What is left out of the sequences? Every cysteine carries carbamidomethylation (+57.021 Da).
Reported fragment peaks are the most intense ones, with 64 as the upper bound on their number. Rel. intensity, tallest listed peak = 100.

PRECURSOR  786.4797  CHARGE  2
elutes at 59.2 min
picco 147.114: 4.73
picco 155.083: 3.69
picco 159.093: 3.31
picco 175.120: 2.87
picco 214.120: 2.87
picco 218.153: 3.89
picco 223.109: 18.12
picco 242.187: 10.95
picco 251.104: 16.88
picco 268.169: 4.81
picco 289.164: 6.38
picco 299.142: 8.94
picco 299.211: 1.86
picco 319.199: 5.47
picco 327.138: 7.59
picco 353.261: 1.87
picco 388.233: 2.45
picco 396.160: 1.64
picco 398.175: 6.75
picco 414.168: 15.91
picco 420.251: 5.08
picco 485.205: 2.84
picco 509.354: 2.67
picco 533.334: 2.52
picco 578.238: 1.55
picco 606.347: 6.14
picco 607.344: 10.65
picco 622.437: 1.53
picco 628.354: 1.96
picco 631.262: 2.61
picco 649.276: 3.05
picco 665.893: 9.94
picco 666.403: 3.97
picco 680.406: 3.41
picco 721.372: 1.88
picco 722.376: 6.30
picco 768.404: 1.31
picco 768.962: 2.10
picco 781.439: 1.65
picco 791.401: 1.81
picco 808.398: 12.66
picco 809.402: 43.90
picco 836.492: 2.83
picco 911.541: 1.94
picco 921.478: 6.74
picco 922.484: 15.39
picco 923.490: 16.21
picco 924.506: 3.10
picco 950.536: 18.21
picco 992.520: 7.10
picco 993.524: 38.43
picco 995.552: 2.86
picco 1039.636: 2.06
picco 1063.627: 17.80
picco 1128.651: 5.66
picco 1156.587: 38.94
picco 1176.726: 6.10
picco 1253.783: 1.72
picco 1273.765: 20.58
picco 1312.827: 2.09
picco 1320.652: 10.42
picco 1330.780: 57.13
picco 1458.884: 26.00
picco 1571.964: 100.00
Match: LKGPLLNK[Formyl]FLTTAK
Certainty: probable
Theoretical neutral mass: 1570.9447 Da
Share of listed intensity explained: 47%
Backbone bonds with an ion: 13 of 13
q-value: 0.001
Taxon: Homo sapiens
Precursor neutral mass: 1570.945 Da
Stretches of unproven order: none
Annotated peaks: y1 = 147.114 | y2 = 218.153 | b2 = 242.187 | GPL internal = 268.169 | b3 = 299.211 | y3 = 319.199 | y4 = 420.251 | b5 = 509.354 | y5 = 533.334 | b6 = 622.437 | y12^2 = 665.893 | y6 = 680.406 | y7 = 836.492 | y8 = 950.536 | b9 = 1039.636 | y9 = 1063.627 | y10 = 1176.726 | b11 = 1253.783 | y11 = 1273.765 | y12 = 1330.780 | y13 = 1458.884 | prec = 1571.964

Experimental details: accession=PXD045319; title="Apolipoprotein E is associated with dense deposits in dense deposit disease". The sample was taken from Homo sapiens. Sample details: material: laser-microdissected glomeruli (FFPE kidney biopsy); clinical group: dense deposit disease. Enzyme: trypsin.